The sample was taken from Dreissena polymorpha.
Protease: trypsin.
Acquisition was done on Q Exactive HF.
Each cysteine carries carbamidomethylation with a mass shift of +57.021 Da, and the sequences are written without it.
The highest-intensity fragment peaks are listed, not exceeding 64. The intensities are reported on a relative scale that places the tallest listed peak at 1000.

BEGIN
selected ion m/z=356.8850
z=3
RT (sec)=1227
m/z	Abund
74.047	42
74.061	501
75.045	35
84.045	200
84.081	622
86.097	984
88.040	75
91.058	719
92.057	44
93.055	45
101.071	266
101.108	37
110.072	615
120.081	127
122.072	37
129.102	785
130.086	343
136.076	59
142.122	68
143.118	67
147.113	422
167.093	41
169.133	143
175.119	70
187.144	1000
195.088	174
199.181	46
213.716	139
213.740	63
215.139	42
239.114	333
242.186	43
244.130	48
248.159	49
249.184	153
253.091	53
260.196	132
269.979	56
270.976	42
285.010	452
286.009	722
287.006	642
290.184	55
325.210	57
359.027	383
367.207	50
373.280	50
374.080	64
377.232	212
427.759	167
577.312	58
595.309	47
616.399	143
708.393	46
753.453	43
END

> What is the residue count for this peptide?
9 amino acid residues.

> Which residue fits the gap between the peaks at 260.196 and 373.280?
A residue mass of 113.084, that of leucine or isoleucine (L/I), matches the observed gap of 113.084.

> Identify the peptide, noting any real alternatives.
TLTHDKLLK (confidence 99%)

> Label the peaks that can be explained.
  74.061 y1^2
  84.081 immonium K-17
  86.097 immonium L/I
  88.040 immonium D
  101.108 immonium K
  110.072 immonium H
  129.102 y1-18
  130.086 y1-17
  147.113 y1
  187.144 y3^2
  215.139 b2
  242.186 y2-18
  260.196 y2
  373.280 y3
  377.232 y6^2
  427.759 y7^2
  616.399 y5
  753.453 y6

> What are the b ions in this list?
b2.

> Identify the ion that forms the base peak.
m/z 187.144, ion y3^2, the last 3 residues (LLK), charge 2+.